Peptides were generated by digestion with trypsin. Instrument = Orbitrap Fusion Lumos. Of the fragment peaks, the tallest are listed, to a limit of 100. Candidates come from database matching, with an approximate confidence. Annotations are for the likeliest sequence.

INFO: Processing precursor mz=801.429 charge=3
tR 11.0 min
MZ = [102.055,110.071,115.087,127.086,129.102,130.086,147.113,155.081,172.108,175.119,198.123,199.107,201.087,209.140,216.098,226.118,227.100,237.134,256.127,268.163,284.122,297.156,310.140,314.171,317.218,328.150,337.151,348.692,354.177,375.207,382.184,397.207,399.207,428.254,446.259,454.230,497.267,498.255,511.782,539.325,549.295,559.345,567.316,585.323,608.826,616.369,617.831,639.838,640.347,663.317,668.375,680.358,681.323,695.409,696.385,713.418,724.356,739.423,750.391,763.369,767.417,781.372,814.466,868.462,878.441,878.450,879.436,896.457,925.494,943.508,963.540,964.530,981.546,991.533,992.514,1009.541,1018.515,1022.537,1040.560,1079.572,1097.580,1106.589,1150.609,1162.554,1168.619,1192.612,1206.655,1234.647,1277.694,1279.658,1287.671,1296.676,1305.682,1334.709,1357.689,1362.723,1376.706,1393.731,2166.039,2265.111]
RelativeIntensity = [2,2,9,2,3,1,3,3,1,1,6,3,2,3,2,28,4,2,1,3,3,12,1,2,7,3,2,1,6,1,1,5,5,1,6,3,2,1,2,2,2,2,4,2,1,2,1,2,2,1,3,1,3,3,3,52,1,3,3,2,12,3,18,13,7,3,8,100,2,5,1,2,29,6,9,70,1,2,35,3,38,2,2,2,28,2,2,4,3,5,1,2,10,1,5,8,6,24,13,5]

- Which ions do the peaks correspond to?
  147.113 y1 +K; 317.218 y3 +GL; 446.259 y4 +E; 559.345 y5 +L; 616.369 y6 +G; 713.418 y7 +P; 814.466 y8 +T; 943.508 y9 +E; 1040.560 y10 +P; 1097.580 y11 +G; 549.295 y11(2+); 1168.619 y12 +A; 1296.676 y13 +Q; 1393.731 y14 +P; 399.207 b3 +QNR; 348.692 b6(2+) +PSL; 767.417 b7 +A; 896.457 b8 +E; 1009.541 b9 +L; 1106.589 b10 +P; 1234.647 b11 +Q; 617.831 b11(2+); 1305.682 b12 +A; 129.102 y1-18; 130.086 y1-17; 428.254 y4-18; 695.409 y7-18; 925.494 y9-18; 511.782 y10-18(2+); 1079.572 y11-18; 1150.609 y12-18; 1279.658 y13-17; 639.838 y13-18(2+); 1376.706 y14-17; 382.184 b3-17; 750.391 b7-17; 375.207 b7-18(2+); 878.450 b8-18; 879.436 b8-17; 991.533 b9-18; 992.514 b9-17; 608.826 b11-18(2+); 1287.671 b12-18; 739.423 a7; 868.462 a8; 981.546 a9; 1206.655 a11; 1277.694 a12; 127.086 internal GP-28; 155.081 internal GP; 198.123 internal PQ-28; 199.107 internal TP; 201.087 internal AE; 226.118 internal PQ; 227.100 internal PE; 256.127 internal TPG; 268.163 internal PGL; 284.122 internal GPE; 297.156 internal PQA; 310.140 internal PET-18; 314.171 internal LAE; 328.150 internal PET; 354.177 internal PQAG; 397.207 internal PGLE; 454.230 internal PGLEG; 498.255 internal PSLAE; 567.316 internal PGLEGL; 102.055 immonium E

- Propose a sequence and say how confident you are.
  QNRPSLAELPQAGPETPGLEGLK
Confidence: 0.99
Also possible: none

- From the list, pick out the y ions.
  y1, y3, y4, y5, y6, y7, y8, y9, y10, y11, y12, y13 and y14.